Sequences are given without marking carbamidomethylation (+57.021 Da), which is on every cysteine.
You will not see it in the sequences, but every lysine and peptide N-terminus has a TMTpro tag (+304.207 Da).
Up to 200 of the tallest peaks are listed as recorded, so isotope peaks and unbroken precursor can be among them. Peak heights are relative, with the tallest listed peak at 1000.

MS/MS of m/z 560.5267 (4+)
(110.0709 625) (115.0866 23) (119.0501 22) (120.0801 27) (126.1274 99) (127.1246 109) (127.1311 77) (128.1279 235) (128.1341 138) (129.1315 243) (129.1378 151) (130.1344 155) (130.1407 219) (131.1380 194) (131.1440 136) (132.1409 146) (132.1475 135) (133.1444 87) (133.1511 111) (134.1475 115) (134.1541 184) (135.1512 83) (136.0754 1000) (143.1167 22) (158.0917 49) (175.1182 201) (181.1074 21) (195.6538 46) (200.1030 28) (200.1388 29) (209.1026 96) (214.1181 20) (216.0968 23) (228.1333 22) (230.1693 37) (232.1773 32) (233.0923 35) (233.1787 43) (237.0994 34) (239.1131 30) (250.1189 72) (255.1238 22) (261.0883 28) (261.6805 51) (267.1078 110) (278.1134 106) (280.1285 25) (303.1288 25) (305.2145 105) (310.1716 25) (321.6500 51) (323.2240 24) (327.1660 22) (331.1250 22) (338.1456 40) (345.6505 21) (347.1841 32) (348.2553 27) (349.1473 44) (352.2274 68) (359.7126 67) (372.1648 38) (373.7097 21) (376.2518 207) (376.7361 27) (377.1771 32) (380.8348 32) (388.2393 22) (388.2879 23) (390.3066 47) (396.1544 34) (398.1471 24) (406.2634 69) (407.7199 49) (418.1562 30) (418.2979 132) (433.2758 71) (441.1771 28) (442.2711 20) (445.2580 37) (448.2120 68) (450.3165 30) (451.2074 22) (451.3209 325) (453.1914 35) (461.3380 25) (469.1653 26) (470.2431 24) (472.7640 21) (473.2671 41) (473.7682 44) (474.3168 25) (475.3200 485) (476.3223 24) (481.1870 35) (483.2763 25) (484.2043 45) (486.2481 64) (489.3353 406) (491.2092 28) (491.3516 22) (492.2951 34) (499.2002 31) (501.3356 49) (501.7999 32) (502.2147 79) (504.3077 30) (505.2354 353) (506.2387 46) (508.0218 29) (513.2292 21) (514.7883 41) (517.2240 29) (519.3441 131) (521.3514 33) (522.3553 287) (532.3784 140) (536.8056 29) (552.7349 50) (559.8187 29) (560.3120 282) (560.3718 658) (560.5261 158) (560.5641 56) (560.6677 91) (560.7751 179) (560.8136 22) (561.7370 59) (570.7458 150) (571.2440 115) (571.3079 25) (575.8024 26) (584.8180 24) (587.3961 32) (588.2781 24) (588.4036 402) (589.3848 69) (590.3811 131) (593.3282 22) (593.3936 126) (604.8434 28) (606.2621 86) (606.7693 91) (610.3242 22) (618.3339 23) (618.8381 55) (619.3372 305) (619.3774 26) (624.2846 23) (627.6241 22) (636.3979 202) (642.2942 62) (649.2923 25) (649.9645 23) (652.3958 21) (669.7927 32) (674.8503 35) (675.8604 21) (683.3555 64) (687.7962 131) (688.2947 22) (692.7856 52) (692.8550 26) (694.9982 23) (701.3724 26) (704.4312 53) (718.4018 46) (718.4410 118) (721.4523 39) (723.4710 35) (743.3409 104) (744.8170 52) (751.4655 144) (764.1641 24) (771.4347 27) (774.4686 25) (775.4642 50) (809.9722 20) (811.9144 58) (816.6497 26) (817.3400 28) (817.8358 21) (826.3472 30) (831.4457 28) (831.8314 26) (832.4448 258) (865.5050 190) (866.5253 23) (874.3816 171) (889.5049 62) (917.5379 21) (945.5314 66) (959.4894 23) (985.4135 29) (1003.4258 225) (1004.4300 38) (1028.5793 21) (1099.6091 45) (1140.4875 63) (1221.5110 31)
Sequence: IGLYNYAHEMTHGASDR
Estimated confidence: firm, 99%
Modified residues: only the fixed ones; Molecular formula: C91[13C]7H148N26[15N]2O30S; Calculated monoisotopic mass: 2238.0812 Da; Error: -1.6 ppm; Matched intensity: 57%; Backbone bonds with an ion: 15 of 16; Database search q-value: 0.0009; Protein match: Nck-associated protein 1 (NCKAP1, Q9Y2A7); Position in protein: 157-173; Specificity: one end was not made by the enzyme; Residues whose order the peaks leave open: S15-D16
Interpreted peaks:
  110.0709 imm H
  126.1274 tag reporter
  127.1246 tag reporter
  127.1311 tag reporter
  128.1279 tag reporter
  128.1341 tag reporter
  129.1315 tag reporter
  129.1378 tag reporter
  130.1344 tag reporter
  130.1407 tag reporter
  131.1380 tag reporter
  131.1440 tag reporter
  132.1409 tag reporter
  132.1475 tag reporter
  133.1444 tag reporter
  133.1511 tag reporter
  134.1475 tag reporter
  134.1541 tag reporter
  135.1512 tag reporter
  136.0754 imm Y
  158.0917 y1-NH3
  175.1182 y1
  181.1074 internal AH-CO
  209.1026 internal AH
  216.0968 y4-NH3++
  239.1131 internal TH
  250.1189 internal YN-CO
  261.0883 internal EM
  267.1078 internal HE
  278.1134 internal YN
  305.2145 intact tag
  321.6500 y6++
  331.1250 internal GASD
  338.1456 internal AHE
  349.1473 internal NYA
  372.1648 internal YAH
  377.1771 y3
  380.8348 y10+++
  390.3066 a1
  398.1471 internal HEM
  418.2979 b1
  441.1771 internal YNY
  448.2120 y4
  475.3200 b2
  476.3223 b2 13C
  502.2147 y9++
  505.2354 y5
  506.2387 y5 13C
  560.5261 parent++++
  560.7751 parent++++ 13C
  570.7458 y10++
  571.2440 y10++ 13C
  588.4036 b3
  606.2621 y11++
  606.7693 y11++ 13C
  610.3242 b8-NH3++
  618.8381 b8++
  624.2846 y6-H2O
  642.2942 y6
  674.8503 b9-NH3++
  683.3555 b9++
  687.7962 y12++
  688.2947 y12++ 13C
  723.4710 a4
  743.3409 y7
  744.8170 y13++
  751.4655 b4
  817.3400 y14-H2O++
  817.8358 y14-H2O++ 13C
  826.3472 y14++
  865.5050 b5
  874.3816 y8
  985.4135 y9-H2O
  1003.4258 y9
  1004.4300 y9 13C
  1028.5793 b6
  1099.6091 b7
  1140.4875 y10

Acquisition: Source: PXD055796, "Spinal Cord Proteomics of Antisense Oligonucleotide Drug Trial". Organism(s): Homo sapiens. Digestion of the proteins employed trypsin. Tandem mass spectra were obtained on Orbitrap Astral by means of HCD fragmentation.